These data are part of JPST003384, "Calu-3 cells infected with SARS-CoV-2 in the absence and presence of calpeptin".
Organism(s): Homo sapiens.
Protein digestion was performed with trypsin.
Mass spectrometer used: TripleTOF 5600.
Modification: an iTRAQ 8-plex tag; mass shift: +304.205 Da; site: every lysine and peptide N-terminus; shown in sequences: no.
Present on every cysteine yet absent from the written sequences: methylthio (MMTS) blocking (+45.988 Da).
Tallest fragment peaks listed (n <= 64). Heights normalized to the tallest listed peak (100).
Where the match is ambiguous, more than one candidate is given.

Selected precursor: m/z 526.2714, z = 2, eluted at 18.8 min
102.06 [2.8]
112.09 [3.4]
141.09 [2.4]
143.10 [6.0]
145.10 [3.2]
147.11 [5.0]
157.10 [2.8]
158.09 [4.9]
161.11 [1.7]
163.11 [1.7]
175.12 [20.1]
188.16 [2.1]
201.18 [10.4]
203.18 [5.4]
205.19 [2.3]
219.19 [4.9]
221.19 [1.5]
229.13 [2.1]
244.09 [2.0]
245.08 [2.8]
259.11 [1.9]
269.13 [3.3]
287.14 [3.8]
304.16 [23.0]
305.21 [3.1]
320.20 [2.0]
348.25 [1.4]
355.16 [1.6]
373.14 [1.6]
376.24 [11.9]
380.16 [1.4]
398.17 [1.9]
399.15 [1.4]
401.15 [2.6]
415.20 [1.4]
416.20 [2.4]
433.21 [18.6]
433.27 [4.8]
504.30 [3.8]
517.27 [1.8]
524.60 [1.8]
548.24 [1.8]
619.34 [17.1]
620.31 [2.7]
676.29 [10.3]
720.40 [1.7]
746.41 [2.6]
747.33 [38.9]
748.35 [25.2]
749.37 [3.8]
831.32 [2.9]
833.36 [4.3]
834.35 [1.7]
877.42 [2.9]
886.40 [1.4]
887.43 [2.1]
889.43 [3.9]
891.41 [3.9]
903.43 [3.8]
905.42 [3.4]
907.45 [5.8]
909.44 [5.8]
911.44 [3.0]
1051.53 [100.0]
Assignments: 175.12 [y1 +R] | 304.16 [y2 +E] | 433.21 [y3 +E] | 548.24 [y4 +D] | 676.29 [y6 +GA] | 376.24 [b1 +A] | 433.27 [b2 +G] | 504.30 [b3 +A] | 619.34 [b4 +D] | 877.42 [b6 +EE] | 158.09 [y1-NH3] | 287.14 [y2-NH3] | 348.25 [a1] | 517.27 [prec-H2O++] | 1051.53 [prec] | 244.09 [GAD internal] | 373.14 [GADE internal] | 102.06 [imm E] | 112.09 [imm R-NH3] | 305.21 [whole tag]
Proposed peptide: AGADEER
Chance of being right: 0.99
Modifications: only the fixed ones; Chemical formula: C35[13C]7H70N13[15N]O17; Calculated monoisotopic mass: 1050.5249 Da; Share of listed intensity explained: 55%; Cleavages seen: 6 of 6; Protein: T-complex protein 1 subunit beta (CCT2, P78371); Taxon: Homo sapiens; Neutral mass: 1050.528 Da